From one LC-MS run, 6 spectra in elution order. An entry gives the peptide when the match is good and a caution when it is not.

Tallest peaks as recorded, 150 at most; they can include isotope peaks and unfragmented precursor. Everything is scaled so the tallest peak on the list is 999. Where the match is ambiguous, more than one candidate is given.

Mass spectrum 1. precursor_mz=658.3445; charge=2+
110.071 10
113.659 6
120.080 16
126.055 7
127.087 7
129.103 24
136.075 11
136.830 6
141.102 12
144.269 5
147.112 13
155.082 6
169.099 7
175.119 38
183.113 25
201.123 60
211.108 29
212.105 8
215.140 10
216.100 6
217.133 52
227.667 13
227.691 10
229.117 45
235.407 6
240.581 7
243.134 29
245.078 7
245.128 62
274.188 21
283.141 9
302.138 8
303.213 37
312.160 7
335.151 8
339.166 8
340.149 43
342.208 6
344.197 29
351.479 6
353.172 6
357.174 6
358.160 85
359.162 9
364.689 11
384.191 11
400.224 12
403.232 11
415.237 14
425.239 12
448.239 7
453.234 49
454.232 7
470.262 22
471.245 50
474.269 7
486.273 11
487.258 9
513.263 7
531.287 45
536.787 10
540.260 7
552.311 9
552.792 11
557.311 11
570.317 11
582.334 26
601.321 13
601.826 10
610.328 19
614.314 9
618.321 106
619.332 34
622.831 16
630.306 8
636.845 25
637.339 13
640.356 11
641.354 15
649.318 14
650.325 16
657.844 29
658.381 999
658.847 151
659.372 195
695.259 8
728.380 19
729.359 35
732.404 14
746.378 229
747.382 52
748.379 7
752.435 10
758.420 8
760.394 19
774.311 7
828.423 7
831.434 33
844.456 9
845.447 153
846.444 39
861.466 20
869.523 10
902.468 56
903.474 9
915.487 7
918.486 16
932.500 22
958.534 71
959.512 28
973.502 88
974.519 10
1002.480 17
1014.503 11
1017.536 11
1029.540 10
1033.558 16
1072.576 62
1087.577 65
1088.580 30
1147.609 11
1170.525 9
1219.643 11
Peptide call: APNTAELK[+43.0058]IC[+57.0215]R
Assignment confidence: 0.40
Matched peaks: y1 175.119; y2 335.151; y3 448.239; y4 619.332; y5 732.404; y6 861.466; y7 932.500; y8 1033.558; y9 1147.609; y10(2+) 622.831; b2 169.099; b3 283.141; b4 384.191; y6-NH3 844.456; y7-NH3 915.487; y10-NH3(2+) 614.314; a2 141.102

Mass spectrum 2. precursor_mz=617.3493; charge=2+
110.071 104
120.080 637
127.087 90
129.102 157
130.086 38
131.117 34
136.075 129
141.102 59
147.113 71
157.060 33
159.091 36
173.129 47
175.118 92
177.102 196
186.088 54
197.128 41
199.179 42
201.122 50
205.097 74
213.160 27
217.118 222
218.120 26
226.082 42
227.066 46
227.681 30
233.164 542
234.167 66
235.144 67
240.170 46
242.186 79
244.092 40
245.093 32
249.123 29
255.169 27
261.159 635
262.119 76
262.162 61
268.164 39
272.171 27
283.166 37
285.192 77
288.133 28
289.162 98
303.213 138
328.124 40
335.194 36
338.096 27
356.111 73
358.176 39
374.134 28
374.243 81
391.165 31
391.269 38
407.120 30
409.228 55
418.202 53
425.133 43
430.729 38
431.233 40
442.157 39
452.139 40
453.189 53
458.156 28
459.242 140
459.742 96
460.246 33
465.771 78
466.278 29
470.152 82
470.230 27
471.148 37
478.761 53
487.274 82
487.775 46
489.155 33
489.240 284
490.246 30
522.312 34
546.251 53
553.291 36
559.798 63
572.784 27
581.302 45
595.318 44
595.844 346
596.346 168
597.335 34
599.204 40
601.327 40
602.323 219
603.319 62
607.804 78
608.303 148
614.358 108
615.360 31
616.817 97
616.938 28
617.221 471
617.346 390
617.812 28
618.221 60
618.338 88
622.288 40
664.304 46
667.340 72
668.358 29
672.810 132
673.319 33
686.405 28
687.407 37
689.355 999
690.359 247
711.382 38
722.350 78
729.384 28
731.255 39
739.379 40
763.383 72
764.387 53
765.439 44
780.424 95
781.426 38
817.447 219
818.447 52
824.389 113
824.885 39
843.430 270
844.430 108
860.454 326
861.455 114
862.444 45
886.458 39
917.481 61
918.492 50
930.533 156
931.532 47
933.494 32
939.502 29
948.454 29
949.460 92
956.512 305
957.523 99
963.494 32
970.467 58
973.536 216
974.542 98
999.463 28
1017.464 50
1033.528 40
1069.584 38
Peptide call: FLIK[+43.0058]SIAENR
Assignment confidence: 0.90
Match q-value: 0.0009
Matched peaks: y1 175.118; y2 289.162; y3 418.202; y4 489.240; y5 602.323; y6 689.355; y7 860.454; y7(2+) 430.729; y8 973.536; y8(2+) 487.274; b2 261.159; b3 374.243; y7-NH3 843.430; y8-NH3 956.512; y8-NH3(2+) 478.761; y9-NH3 1069.584; b5-H2O 614.358; a2 233.164; p(2+) 617.346; int(SI-CO) 173.129; int(SI) 201.122; int(EN-H2O) 226.082; int(EN) 244.092; int(IK[+43.0058]) 285.192; imm(F) 120.080; a2 iso1 234.167; b2 iso1 262.162; y7(2+) iso1 431.233; y8(2+) iso1 487.775; y4 iso1 490.246; b5-H2O iso1 615.360; y6 iso1 690.359; y7-NH3 iso1 844.430; y7 iso1 861.455; y8-NH3 iso1 957.523; y8 iso1 974.542

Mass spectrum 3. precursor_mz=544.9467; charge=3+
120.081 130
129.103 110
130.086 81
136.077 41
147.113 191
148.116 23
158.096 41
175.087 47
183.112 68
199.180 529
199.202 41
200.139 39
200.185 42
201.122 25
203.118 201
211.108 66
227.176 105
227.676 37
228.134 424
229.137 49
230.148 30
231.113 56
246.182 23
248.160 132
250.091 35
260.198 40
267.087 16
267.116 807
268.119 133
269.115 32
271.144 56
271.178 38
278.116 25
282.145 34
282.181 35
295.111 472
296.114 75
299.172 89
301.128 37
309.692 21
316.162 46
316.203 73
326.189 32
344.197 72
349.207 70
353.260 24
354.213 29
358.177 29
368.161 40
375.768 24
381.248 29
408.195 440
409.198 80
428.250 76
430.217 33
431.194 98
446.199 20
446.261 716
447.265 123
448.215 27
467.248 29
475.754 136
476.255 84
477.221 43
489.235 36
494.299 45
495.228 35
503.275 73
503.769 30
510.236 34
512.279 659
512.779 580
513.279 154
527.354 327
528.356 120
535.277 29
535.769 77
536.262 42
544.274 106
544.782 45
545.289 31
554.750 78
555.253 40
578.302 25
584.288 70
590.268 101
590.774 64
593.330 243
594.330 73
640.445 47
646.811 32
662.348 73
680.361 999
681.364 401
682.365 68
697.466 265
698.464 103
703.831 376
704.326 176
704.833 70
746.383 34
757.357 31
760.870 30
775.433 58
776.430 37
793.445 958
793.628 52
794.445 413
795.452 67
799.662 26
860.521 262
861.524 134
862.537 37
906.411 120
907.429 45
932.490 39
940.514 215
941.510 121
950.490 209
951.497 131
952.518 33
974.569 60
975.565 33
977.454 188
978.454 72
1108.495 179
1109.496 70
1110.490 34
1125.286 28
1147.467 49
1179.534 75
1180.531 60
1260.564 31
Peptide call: LIGGLAMAC[+57.0215]HDSFLK
Assignment confidence: 0.99
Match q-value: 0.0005
Matched peaks: y1 147.113; y2 260.198; y4 494.299; y6 746.383; y7 906.411; y8 977.454; y8(2+) 489.235; y9 1108.495; y9(2+) 554.750; y10 1179.534; y10(2+) 590.268; y11(2+) 646.811; y13(2+) 703.831; b2 227.176; y1-H2O 129.103; y1-NH3 130.086; a2 199.180; imm(F) 120.081; y1 iso1 148.116; a2 iso1 200.185; y9(2+) iso1 555.253; y10(2+) iso1 590.774; y8 iso1 978.454; y9 iso1 1109.496; y10 iso1 1180.531

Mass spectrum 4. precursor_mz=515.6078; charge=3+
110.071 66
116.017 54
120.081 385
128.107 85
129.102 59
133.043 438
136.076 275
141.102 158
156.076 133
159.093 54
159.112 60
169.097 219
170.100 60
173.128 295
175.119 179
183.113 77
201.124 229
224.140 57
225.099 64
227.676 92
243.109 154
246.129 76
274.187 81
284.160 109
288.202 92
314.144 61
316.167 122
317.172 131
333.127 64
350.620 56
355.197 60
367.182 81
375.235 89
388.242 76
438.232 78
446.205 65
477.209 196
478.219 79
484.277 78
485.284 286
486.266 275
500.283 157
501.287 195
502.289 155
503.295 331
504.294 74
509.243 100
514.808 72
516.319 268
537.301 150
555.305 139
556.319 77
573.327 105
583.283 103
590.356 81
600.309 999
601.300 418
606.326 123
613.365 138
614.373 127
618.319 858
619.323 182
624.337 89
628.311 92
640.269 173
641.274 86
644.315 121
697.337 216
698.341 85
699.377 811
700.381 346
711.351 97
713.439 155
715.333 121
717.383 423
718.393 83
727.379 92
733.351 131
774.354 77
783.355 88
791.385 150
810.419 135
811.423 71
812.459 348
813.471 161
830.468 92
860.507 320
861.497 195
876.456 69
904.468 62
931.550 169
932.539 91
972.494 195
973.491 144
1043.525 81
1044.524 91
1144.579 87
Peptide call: no reliable match

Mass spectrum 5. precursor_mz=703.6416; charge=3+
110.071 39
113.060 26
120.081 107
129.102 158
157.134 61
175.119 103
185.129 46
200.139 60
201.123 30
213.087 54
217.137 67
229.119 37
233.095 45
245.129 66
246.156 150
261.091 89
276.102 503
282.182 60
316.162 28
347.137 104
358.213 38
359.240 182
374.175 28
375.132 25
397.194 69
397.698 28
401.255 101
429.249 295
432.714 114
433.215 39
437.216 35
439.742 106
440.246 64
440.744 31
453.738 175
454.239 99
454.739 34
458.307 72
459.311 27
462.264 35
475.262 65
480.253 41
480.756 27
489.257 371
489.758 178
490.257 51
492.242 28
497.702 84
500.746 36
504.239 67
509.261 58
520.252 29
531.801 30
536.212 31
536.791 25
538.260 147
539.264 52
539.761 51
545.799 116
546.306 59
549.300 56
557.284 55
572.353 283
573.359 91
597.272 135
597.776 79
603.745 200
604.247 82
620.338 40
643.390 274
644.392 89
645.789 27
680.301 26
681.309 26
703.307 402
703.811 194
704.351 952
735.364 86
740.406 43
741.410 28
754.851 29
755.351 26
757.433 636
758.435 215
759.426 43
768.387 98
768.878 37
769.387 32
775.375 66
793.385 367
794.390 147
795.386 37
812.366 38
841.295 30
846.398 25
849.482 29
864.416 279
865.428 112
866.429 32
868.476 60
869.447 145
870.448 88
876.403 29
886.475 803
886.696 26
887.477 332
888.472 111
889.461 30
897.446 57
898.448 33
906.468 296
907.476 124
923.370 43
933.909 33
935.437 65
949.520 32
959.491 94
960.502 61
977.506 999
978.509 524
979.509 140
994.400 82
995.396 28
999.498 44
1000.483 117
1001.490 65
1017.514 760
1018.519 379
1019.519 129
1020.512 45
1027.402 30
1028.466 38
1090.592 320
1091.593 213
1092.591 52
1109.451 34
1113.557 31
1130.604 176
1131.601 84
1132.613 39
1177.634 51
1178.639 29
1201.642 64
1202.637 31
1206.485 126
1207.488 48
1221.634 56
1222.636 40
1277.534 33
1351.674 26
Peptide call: GANDQDFAVSFAEDASSSLR with a sodium ion in place of a proton (+21.982 Da) (unlocalised)
Assignment confidence: 0.40
Matched peaks: y1 175.119; y4 462.264; y5 549.300; y6 620.338; y7 735.364; y8 864.416; y8(2+) 432.714; y9 935.437; y15(2+) 812.366; y16(2+) 876.403; y17(2+) 933.909; b8 841.295; b10 1027.402; y3-NH3 358.213; y8-H2O 846.398; imm(F) 120.081; y8(2+) iso1 433.215

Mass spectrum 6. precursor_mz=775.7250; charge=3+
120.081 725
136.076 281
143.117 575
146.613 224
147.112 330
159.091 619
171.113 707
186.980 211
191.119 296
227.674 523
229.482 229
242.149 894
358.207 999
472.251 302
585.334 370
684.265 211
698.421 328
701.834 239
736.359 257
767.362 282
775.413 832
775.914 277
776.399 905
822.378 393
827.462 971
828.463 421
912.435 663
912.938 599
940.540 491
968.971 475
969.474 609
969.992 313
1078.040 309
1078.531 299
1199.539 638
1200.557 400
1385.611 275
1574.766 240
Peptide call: GLAFIQDPDGYWIEILNPNK with a sodium ion in place of a proton (+21.982 Da); the site is not settled
Assignment confidence: 0.90
Matched peaks: y1 147.112; y3 358.207; y4 472.251; y5 585.334; y6 698.421; y7 827.462; y8 940.540; y15(2+) 912.435; y16(2+) 968.971; y18(2+) 1078.040; b2 171.113; b3 242.149; b7 767.362; b11 1199.539; b12 1385.611; a2 143.117; imm(F) 120.081; imm(Y) 136.076; imm(W) 159.091; y7 iso1 828.463; y15(2+) iso1 912.938; y16(2+) iso1 969.474

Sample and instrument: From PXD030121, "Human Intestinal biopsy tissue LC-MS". organism=Homo sapiens. Biopsy ground in liquid nitrogen, TCA/acetone precipitation, urea solubilisation, reduction/alkylation, trypsin digestion; EASY-nLC 1200 nanoflow LC, Orbitrap Exploris 480, label-free. enzyme=trypsin. The spectra come from Orbitrap Exploris 480, and fragmentation was by HCD.